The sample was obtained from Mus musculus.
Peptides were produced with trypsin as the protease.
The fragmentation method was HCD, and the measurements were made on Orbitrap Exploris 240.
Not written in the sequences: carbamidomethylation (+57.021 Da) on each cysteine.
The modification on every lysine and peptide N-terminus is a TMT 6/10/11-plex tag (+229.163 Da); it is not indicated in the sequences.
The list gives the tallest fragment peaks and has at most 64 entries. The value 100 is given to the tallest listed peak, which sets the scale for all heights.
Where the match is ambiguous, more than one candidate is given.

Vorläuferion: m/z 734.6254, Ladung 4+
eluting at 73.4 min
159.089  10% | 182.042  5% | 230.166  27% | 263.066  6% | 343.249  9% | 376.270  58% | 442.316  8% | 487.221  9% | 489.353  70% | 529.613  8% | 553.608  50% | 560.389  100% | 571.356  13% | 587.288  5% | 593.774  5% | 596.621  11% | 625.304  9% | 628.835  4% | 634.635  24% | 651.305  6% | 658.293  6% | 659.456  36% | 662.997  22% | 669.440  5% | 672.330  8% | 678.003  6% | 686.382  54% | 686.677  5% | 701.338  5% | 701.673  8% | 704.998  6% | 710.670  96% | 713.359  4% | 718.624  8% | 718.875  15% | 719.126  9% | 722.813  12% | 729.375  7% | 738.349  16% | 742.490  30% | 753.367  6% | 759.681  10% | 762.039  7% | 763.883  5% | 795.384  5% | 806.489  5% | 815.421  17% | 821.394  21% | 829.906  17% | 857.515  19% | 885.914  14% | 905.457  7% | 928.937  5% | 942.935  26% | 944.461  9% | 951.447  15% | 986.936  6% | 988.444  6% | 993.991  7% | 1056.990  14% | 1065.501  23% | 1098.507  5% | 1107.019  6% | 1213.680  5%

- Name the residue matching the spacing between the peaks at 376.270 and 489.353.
  The residue matching the gap of 113.083 is leucine or isoleucine (L/I), residue mass 113.084.

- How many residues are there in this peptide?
  The peptide is 20 residues long.

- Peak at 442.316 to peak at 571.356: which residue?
  Subtraction gives 129.040, which matches the residue mass of glutamate (E) (129.043).

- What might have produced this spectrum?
  LVEDEERRWTDENIDM[+15.9949]VALK (99%)

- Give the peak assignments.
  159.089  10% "Imm-W" | 182.042  5% "?" | 230.166  27% "whole tag" | 263.066  6% "DM[+15.9949] internal" | 343.249  9% "b1" | 376.270  58% "y1" | 442.316  8% "b2" | 487.221  9% "?" | 489.353  70% "y2" | 529.613  8% "?" | 553.608  50% "b11^3" | 560.389  100% "y3" | 571.356  13% "b3" | 587.288  5% "?" | 593.774  5% "?" | 596.621  11% "b12^3" | 625.304  9% "?" | 628.835  4% "b8^2" | 634.635  24% "b13^3" | 651.305  6% "?" | 658.293  6% "?" | 659.456  36% "y4" | 662.997  22% "?" | 669.440  5% "?" | 672.330  8% "b14^3" | 678.003  6% "?" | 686.382  54% "b4" | 686.677  5% "?" | 701.338  5% "?" | 701.673  8% "?" | 704.998  6% "?" | 710.670  96% "b15^3" | 713.359  4% "b9-NH3^2" | 718.624  8% "prec-CH4SO^4" | 718.875  15% "prec-CH4SO^4+i" | 719.126  9% "prec-CH4SO^4+2i" | 722.813  12% "?" | 729.375  7% "?" | 738.349  16% "?" | 742.490  30% "y5-CH4SO" | 753.367  6% "?" | 759.681  10% "b16^3" | 762.039  7% "?" | 763.883  5% "b10-NH3^2" | 795.384  5% "?" | 806.489  5% "y5" | 815.421  17% "b5" | 821.394  21% "b11-NH3^2" | 829.906  17% "b11^2" | 857.515  19% "y6-CH4SO" | 885.914  14% "b12-NH3^2" | 905.457  7% "?" | 928.937  5% "?" | 942.935  26% "b13-NH3^2" | 944.461  9% "b6" | 951.447  15% "b13^2" | 986.936  6% "?" | 988.444  6% "?" | 993.991  7% "?" | 1056.990  14% "b15-NH3^2" | 1065.501  23% "b15^2" | 1098.507  5% "?" | 1107.019  6% "?" | 1213.680  5% "y9-CH4SO"

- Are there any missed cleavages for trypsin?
  Count: 2. Location: after R7 and R8.

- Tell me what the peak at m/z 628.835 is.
  m/z 628.835 = b8^2; the first 8 residues (LVEDEERR), charge 2+.

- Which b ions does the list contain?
  b1, b2, b3, b4, b5, b6, b8, b11, b12, b13, b14, b15 and b16.

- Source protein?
  Cytoplasmic dynein 1 heavy chain 1 (Dync1h1, Q9JHU4), residues 2835 to 2854.